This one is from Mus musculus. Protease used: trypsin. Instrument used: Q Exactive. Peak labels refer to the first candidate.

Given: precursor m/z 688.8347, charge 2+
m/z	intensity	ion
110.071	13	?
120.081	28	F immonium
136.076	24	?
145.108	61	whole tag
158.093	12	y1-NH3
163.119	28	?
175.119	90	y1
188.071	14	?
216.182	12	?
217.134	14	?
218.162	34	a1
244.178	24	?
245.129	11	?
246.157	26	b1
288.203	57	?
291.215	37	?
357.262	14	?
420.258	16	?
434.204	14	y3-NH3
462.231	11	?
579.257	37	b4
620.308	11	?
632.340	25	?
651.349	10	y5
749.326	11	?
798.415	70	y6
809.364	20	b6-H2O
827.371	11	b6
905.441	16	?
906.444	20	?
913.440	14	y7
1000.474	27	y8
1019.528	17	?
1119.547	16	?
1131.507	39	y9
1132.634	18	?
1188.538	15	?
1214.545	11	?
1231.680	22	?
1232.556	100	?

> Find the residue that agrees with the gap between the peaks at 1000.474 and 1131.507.
With a residue mass of 131.040, methionine (M) matches the gap of 131.033.

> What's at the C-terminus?
Arginine (R)

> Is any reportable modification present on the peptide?
Yes, this peptide has an iTRAQ 4-plex tag on the N-terminus.

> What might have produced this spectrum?
[iTRAQ4plex]-TMSDFTVFER
Confidence: 99%
Also possible: n/a

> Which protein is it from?
GATOR2 complex protein MIOS (Mios, Q8VE19), residues 346 to 355.

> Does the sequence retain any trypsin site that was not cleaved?
Zero.

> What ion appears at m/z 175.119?
The signal at m/z 175.119 is annotated y1: the last residue (R), charge 1+.

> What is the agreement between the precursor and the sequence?
m/z calculated: 688.8355. Resulting error: -1.1 ppm.